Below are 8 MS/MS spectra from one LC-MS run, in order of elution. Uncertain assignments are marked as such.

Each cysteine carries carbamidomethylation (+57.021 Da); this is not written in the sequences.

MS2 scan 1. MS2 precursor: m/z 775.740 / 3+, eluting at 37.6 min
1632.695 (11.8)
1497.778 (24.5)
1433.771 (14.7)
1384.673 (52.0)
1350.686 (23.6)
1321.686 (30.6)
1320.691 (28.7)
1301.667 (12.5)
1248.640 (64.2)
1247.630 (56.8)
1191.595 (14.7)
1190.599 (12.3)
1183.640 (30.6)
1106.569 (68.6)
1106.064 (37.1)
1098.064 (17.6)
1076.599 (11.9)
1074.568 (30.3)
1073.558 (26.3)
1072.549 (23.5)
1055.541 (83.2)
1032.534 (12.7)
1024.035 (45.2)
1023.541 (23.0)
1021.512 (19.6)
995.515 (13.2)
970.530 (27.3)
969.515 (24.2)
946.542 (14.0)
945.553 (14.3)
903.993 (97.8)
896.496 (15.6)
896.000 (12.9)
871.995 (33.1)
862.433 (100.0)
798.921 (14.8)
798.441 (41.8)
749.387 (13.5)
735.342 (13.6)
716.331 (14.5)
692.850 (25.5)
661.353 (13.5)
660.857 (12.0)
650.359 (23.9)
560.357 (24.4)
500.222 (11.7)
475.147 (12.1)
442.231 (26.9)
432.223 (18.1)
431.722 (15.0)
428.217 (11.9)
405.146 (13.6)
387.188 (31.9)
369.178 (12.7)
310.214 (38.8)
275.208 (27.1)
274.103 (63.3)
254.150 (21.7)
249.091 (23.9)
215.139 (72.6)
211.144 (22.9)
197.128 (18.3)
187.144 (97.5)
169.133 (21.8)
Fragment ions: [(275.208, "y2"), (650.359, "y5"), (862.433, "y7"), (431.722, "y7^2"), (1032.534, "y9"), (1190.599, "y11"), (1247.630, "y12"), (1384.673, "y13"), (692.850, "y13^2"), (1497.778, "y14"), (749.387, "y14^2"), (798.921, "y15^2"), (903.993, "y17^2"), (969.515, "y18^2"), (1055.541, "y20^2"), (1106.064, "y21^2"), (215.139, "b2"), (387.188, "b4"), (798.441, "y7-CH4SO"), (1183.640, "y12-CH4SO"), (1320.691, "y13-CH4SO"), (1433.771, "y14-CH4SO"), (871.995, "y17-CH4SO^2"), (1023.541, "y20-CH4SO^2"), (197.128, "b2-H2O"), (254.150, "b3-H2O"), (369.178, "b4-H2O"), (500.222, "b5-H2O"), (187.144, "a2"), (211.144, "internal-PL"), (274.103, "internal-TGD"), (310.214, "internal-PLV"), (405.146, "internal-TGDM"), (475.147, "internal-PDDM[+15.9949]"), (560.357, "internal-PLVLH"), (716.331, "internal-PDDM[+15.9949]IK"), (432.223, "y7^2 isotope"), (1024.035, "y20-CH4SO^2 isotope"), (1106.569, "y21^2 isotope"), (1191.595, "y11 isotope"), (1248.640, "y12 isotope"), (1321.686, "y13-CH4SO isotope")]
Best candidate: LTGDMPLVLHGGTGIPDDM[+15.9949]IKK isolated at M+1
Confidence: 98%

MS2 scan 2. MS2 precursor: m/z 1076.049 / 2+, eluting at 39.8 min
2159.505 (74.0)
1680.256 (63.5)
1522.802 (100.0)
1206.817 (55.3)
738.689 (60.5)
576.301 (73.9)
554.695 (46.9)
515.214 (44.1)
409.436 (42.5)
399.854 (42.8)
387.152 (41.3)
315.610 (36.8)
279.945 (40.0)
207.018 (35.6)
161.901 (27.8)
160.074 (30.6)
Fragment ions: [(576.301, "y5"), (387.152, "b4"), (515.214, "b5")]
Best candidate: EAADQLVTNQNYILSENVK isolated at M+2
Confidence: 45%

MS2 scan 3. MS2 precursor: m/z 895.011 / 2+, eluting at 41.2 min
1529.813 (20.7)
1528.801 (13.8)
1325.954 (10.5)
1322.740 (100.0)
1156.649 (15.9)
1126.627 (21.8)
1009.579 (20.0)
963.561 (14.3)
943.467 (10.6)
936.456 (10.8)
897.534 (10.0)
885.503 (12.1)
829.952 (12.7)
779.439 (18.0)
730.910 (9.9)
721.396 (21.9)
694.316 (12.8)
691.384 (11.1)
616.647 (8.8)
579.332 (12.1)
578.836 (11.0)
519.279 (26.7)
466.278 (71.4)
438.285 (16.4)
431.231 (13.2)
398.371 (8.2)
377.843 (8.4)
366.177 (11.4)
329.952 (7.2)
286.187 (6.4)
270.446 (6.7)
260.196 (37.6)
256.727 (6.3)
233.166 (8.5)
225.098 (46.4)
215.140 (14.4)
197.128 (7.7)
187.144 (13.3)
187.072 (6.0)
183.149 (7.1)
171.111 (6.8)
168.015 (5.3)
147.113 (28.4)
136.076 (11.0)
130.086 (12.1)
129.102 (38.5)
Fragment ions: [(147.113, "y1"), (260.196, "y2"), (519.279, "y5"), (779.439, "y7"), (963.561, "y9"), (1126.627, "y10"), (1322.740, "y12"), (466.278, "b4"), (1009.579, "b9"), (1156.649, "b10"), (578.836, "b10^2"), (1528.801, "b14"), (129.102, "y1-H2O"), (130.086, "y1-NH3"), (721.396, "y13-H2O^2"), (1529.813, "y14-NH3"), (438.285, "a4"), (885.503, "precursor-H2O^2"), (197.128, "internal-PV"), (225.098, "internal-SH"), (431.231, "internal-PVYA"), (691.384, "internal-PVYALF"), (136.076, "imm Y"), (579.332, "b10^2 isotope")]
Best candidate: KISHPVYALFIGSDIK isolated at M+1
Confidence: 99%

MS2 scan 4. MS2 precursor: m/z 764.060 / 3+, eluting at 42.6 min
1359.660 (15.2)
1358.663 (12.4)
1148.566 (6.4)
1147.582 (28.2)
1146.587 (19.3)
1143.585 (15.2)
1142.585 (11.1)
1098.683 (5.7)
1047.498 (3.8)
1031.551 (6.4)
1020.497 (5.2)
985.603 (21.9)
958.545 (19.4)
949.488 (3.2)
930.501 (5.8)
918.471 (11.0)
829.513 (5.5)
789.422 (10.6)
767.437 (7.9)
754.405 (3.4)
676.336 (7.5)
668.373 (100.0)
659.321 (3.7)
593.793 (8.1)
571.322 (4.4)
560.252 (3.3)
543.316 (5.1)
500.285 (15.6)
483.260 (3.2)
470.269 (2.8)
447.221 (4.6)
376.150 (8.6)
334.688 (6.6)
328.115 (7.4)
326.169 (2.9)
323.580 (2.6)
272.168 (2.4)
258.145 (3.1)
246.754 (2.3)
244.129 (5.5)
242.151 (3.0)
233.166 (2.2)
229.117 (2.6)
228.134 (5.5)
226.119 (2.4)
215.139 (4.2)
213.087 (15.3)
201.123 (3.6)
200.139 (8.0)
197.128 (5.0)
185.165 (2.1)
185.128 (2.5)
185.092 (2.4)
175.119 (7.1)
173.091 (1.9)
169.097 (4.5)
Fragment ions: [(175.119, "y1"), (500.285, "y4"), (571.322, "y5"), (668.373, "y6"), (334.688, "y6^2"), (767.437, "y7"), (930.501, "y8"), (1142.585, "y10"), (676.336, "b6"), (789.422, "b7"), (918.471, "b8"), (1031.551, "b9"), (1146.587, "b10"), (1358.663, "b12"), (483.260, "y4-NH3"), (169.097, "b2-NH3"), (560.252, "b5-NH3"), (659.321, "b6-NH3"), (272.168, "a3"), (185.092, "internal-DP-CO"), (197.128, "internal-VP"), (201.123, "internal-ID-CO"), (213.087, "internal-DP"), (229.117, "internal-ID"), (326.169, "internal-IDP"), (328.115, "internal-DPD"), (376.150, "internal-PDY"), (1143.585, "y10 isotope"), (1147.582, "b10 isotope"), (1359.660, "b12 isotope")]
Best candidate: KGNYNVIEIDPDYVPAPVER isolated at M+2
Confidence: 99%

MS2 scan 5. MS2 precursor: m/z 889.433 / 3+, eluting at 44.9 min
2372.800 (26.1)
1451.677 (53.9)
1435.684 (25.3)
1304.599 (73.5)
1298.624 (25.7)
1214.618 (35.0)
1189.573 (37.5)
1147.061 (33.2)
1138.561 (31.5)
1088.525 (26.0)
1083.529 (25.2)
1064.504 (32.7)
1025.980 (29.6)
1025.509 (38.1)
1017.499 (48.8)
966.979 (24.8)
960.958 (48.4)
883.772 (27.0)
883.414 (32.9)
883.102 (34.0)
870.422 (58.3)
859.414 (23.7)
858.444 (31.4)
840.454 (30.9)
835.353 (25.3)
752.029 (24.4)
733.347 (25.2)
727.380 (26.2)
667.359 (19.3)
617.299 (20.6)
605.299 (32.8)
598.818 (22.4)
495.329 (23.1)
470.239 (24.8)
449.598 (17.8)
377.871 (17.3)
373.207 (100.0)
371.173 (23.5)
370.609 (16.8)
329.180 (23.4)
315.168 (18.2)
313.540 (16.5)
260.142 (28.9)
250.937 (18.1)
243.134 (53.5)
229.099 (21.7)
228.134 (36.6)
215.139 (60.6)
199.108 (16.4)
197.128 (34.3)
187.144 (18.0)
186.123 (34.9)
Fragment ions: [(373.207, "y3"), (605.299, "y5"), (733.347, "y6"), (870.422, "y7"), (1017.499, "y8"), (1088.525, "y9"), (1189.573, "y10"), (1304.599, "y11"), (1451.677, "y12"), (960.958, "y17^2"), (243.134, "b2"), (617.299, "b5"), (1214.618, "b11"), (966.979, "b17^2"), (1147.061, "b20^2"), (727.380, "b6-H2O"), (598.818, "b11-H2O^2"), (215.139, "a2"), (883.102, "precursor-H2O^3"), (883.414, "precursor-NH3^3"), (260.142, "internal-MK")]
Best candidate: ELMKDKPMAAVFDTAFHQTMPEK isolated at M+1
Confidence: 99%

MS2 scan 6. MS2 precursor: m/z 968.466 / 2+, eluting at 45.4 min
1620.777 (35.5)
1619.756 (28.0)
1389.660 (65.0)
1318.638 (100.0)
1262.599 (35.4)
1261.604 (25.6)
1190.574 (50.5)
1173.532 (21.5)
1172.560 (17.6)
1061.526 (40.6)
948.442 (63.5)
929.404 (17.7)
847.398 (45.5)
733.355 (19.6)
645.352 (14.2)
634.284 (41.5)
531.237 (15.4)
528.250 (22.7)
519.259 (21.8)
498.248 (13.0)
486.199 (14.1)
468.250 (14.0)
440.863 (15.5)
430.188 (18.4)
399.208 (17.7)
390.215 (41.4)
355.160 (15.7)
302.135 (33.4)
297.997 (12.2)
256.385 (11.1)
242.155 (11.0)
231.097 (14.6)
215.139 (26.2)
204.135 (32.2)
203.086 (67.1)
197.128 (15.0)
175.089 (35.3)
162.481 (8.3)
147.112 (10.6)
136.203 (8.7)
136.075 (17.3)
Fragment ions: [(147.112, "y1"), (204.135, "y2"), (390.215, "y3"), (519.259, "y4"), (634.284, "y5"), (733.355, "y6"), (847.398, "y7"), (948.442, "y8"), (1061.526, "y9"), (1190.574, "y10"), (1261.604, "y11"), (1318.638, "y12"), (1389.660, "y13"), (1619.756, "y15"), (203.086, "b2"), (1172.560, "y10-H2O"), (1173.532, "y10-NH3"), (399.208, "b4-H2O"), (528.250, "b5-H2O"), (175.089, "a2"), (197.128, "internal-IT-H2O"), (215.139, "internal-IT"), (231.097, "internal-TE"), (302.135, "internal-TEA"), (1262.599, "y11 isotope")]
Best candidate: AMITEAGAEITNVDEWGK isolated at M+1
Confidence: 99%

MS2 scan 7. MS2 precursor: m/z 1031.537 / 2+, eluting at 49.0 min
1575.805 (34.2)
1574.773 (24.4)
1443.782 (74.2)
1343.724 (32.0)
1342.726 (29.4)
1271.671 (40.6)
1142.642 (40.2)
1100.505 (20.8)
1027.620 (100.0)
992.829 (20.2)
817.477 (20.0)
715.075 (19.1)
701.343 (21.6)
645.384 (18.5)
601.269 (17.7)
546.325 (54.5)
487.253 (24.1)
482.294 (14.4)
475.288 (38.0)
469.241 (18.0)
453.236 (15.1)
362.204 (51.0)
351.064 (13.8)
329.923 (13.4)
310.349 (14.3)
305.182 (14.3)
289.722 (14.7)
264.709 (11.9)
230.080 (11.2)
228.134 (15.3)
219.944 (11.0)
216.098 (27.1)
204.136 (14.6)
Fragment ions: [(204.136, "y2"), (305.182, "y3"), (362.204, "y4"), (475.288, "y5"), (546.325, "y6"), (645.384, "y7"), (817.477, "y9"), (1027.620, "y11"), (1142.642, "y12"), (1271.671, "y13"), (1342.726, "y14"), (1443.782, "y15"), (487.253, "b5"), (469.241, "b5-H2O"), (601.269, "b6-NH3"), (216.098, "internal-NT"), (228.134, "internal-IN"), (482.294, "internal-PLTAV"), (1343.724, "y14 isotope")]
Best candidate: TGINTMTAEDPLTAVAIGTGK isolated at M+1
Confidence: 99%

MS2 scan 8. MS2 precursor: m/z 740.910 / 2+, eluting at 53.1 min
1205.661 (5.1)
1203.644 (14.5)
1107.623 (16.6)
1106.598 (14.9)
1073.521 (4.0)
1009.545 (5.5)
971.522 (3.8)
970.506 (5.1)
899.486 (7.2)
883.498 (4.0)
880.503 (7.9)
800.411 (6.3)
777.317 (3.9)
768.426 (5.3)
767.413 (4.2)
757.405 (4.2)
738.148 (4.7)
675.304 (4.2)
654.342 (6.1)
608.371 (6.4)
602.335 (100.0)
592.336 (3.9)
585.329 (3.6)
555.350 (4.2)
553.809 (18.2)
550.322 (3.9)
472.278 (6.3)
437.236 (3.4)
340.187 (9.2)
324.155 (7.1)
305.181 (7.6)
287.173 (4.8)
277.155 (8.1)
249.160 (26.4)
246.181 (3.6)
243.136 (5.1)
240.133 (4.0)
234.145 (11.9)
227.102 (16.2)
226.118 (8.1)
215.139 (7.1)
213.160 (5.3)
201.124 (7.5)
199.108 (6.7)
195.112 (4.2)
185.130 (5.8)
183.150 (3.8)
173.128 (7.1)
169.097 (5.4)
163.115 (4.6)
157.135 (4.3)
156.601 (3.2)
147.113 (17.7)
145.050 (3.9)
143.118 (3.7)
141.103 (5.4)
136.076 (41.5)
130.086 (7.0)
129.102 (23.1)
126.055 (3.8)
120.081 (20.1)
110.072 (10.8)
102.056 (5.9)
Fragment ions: [(147.113, "y1"), (234.145, "y2"), (305.181, "y3"), (654.342, "y6"), (880.503, "y8"), (1009.545, "y9"), (1106.598, "y10"), (553.809, "y10^2"), (1203.644, "y11"), (602.335, "y11^2"), (277.155, "b2"), (129.102, "y1-H2O"), (130.086, "y1-NH3"), (287.173, "y3-H2O"), (249.160, "a2"), (173.128, "internal-LS-CO"), (195.112, "internal-PP"), (199.108, "internal-PE-CO"), (201.124, "internal-LS"), (227.102, "internal-PE"), (324.155, "internal-PPE"), (340.187, "internal-PEL"), (437.236, "internal-LPPE"), (550.322, "internal-PPELL"), (102.056, "imm E"), (136.076, "imm Y")]
Best candidate: YLPPELLSYVASK isolated at M+1
Confidence: 99%

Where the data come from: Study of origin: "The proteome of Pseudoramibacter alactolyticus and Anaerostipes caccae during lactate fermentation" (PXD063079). The study's record names Anaerostipes caccae and Pseudoramibacter alactolyticus. Recorded for this sample: material: cells; time: mid-exponential phase. Protease: trypsin. Spectra from Q Exactive, fragmentation method HCD.